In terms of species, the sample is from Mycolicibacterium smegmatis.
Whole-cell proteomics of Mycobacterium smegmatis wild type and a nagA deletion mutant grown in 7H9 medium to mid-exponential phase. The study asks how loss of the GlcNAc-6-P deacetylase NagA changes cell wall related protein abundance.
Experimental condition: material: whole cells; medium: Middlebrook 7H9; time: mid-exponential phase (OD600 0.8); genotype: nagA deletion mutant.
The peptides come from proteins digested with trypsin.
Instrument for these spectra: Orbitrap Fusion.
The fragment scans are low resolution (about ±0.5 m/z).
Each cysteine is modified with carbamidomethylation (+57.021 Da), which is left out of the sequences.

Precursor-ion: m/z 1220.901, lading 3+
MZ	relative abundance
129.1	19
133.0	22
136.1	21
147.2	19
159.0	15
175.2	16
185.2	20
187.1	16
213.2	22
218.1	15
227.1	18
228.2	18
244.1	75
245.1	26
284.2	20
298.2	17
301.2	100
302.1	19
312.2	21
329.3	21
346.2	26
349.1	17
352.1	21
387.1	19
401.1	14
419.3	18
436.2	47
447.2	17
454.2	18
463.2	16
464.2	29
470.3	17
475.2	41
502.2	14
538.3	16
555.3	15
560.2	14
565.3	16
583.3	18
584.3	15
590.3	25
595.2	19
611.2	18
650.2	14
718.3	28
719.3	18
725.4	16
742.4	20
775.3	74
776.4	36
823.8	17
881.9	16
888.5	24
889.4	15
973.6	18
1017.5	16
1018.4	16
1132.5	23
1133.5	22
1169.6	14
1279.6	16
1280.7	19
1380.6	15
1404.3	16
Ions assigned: 147.2 y1 +K | 218.1 y2 +A | 346.2 y3 +Q | 475.2 y4 +E | 590.3 y5 +D | 718.3 y7 +GA | 775.3 y8 +G | 888.5 y9 +L | 1017.5 y10 +E | 1132.5 y11 +D | 1279.6 y12 +F | 1380.6 y13 +T | 244.1 b2 +DQ | 301.2 b3 +G | 464.2 b4 +Y | 595.2 b5 +M | 129.1 y1-H2O | 227.1 b2-NH3 | 447.2 b4-NH3 | 436.2 a4 | 742.4 b6 or y21+++ | 136.1 imm Y | 776.4 y8 13C | 889.4 y9 13C
Candidate peptides:
#1 DQGYMFITGPDVIKDVTGEDVTFDELGGADEQAK	99%
Matched intensity: 51%
Cleavages seen: 16 of 33
Protein's organism: Mycolicibacterium smegmatis
Precursor neutral mass: 3659.681 Da
Stretches of unproven order: D1-Q2, F6-V21, G28-A29